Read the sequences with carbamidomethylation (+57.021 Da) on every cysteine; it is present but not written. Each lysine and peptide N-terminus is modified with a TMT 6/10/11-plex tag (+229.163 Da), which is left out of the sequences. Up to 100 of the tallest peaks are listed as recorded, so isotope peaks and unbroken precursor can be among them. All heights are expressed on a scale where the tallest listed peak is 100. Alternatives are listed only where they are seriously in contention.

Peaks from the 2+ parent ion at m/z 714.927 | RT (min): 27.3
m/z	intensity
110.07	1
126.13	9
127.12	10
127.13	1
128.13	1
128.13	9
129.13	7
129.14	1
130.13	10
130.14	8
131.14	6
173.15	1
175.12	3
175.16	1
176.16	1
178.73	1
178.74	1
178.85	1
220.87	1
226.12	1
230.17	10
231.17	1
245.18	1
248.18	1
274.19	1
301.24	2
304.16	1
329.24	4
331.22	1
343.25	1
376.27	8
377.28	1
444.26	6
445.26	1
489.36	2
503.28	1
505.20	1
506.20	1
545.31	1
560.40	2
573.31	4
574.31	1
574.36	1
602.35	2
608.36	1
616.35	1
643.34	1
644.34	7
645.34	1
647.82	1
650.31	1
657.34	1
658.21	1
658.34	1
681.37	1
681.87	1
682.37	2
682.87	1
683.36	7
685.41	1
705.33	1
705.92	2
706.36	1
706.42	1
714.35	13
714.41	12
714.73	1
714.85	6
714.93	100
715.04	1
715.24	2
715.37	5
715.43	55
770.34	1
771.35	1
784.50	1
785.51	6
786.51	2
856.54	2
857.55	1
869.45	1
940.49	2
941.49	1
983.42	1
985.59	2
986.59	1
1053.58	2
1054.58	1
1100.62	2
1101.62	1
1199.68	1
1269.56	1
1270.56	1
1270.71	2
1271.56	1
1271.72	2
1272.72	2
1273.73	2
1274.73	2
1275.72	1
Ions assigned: 376.27 -> y1, 489.36 -> y2, 560.40 -> y3, 785.51 -> y5, 856.54 -> y6, 985.59 -> y7, 1100.62 -> y8, 329.24 -> b1, 444.26 -> b2, 573.31 -> b3, 644.34 -> b4, 869.45 -> b6, 940.49 -> b7, 1053.58 -> b8, 301.24 -> a1, 545.31 -> a3, 616.35 -> a4, 705.92 -> precursor-H2O++, 714.93 -> precursor++, 226.12 -> internal PQ, 230.17 -> cleaved tag, 126.13 -> tag reporter, 127.12 -> tag reporter, 127.13 -> tag reporter, 128.13 -> tag reporter, 128.13 -> tag reporter, 129.13 -> tag reporter, 129.14 -> tag reporter, 130.13 -> tag reporter, 130.14 -> tag reporter, 131.14 -> tag reporter, 231.17 -> cleaved tag isotope, 377.28 -> y1 isotope, 574.31 -> b3 isotope, 786.51 -> y5 isotope, 857.55 -> y6 isotope, 941.49 -> b7 isotope, 986.59 -> y7 isotope, 1054.58 -> b8 isotope, 1101.62 -> y8 isotope
Matches:
1) VDEAPQAIK (99%)
Molecular formula: C58[13C]8H111N13[15N]2O19
Explained intensity: 61%
Bond coverage: 7 of 8
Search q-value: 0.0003
Protein: Large ribosomal subunit protein bL12 (rplL, A0A6P1ZGX8)
Position in protein: 97-105
Organism: Oceanidesulfovibrio marinus
Precursor neutral mass: 1427.839 Da
Residues the ladder does not order: P5-Q6

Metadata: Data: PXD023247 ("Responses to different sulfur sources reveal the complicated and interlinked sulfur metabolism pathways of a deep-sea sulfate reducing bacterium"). This sample is of Oceanidesulfovibrio marinus origin. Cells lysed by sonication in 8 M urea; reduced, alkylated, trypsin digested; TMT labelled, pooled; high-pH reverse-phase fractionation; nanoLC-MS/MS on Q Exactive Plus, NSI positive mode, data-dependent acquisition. Proteins were subjected to digestion with trypsin. MS instrument: Q Exactive Plus | fragmentation: HCD.